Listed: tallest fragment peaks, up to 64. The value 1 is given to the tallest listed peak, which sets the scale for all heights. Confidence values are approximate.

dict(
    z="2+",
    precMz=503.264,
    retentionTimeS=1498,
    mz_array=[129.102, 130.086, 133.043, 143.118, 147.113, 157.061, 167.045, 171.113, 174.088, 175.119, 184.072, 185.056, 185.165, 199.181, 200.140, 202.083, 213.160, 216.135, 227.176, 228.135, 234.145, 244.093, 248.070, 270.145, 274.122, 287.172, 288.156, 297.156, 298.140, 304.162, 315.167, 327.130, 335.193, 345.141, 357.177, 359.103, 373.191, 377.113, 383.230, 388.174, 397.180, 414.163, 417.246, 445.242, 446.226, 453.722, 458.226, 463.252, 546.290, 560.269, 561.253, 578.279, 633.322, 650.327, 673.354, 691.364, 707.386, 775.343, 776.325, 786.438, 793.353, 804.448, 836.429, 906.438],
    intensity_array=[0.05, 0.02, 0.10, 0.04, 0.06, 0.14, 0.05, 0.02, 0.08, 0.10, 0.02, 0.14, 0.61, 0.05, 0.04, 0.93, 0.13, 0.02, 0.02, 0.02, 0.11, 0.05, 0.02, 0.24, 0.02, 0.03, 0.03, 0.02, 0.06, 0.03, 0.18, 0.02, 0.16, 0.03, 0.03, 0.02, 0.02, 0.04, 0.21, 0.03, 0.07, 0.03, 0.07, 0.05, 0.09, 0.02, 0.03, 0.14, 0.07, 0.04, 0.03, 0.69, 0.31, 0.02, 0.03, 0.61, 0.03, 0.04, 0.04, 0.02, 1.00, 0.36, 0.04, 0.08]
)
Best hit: SNLLDQTSK (confident, 99%)
Modifications: none; Formula: C41H72N12O17; Backbone bonds with an ion: 7 of 8; From protein: Ribonuclease J (rnj, A0AA86DYG5); Residues: 68-76; Taxon: Sulfurospirillum multivorans
Fragment assignments: 202.083 -> b2 | 578.279 -> y5 | 691.364 -> y6 | 804.448 -> y7 | 315.167 -> b3 | 335.193 -> y3 | 185.056 -> b2-NH3 | 463.252 -> y4 | 234.145 -> y2 | 446.226 -> y4-NH3 | 174.088 -> a2 | 298.140 -> b3-NH3 | 147.113 -> y1 | 244.093 -> int(DQ) | 129.102 -> y1-H2O | 445.242 -> y4-H2O | 199.181 -> int(LL-CO) | 200.140 -> int(NL-CO) | 560.269 -> y5-H2O | 673.354 -> y6-H2O | 345.141 -> int(DQT) | 287.172 -> a3 | 561.253 -> y5-NH3 | 357.177 -> int(LDQ) | 458.226 -> int(LDQT) | 327.130 -> int(DQT-H2O) | 130.086 -> y1-NH3 | 184.072 -> b2-H2O | 227.176 -> int(LL) | 216.135 -> y2-H2O | 228.135 -> int(NL) | 786.438 -> y7-H2O | 297.156 -> b3-H2O

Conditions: The study's record names Sulfurospirillum multivorans and Sulfurospirillum cavolei NBRC 109482. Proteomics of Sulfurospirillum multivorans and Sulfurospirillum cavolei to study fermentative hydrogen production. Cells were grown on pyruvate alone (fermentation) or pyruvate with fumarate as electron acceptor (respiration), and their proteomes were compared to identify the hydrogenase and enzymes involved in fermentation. Sample conditions: material: cells; extract: crude extract, short SDS gel cleanup. Proteins were digested with trypsin. These are HCD spectra acquired on Orbitrap Fusion.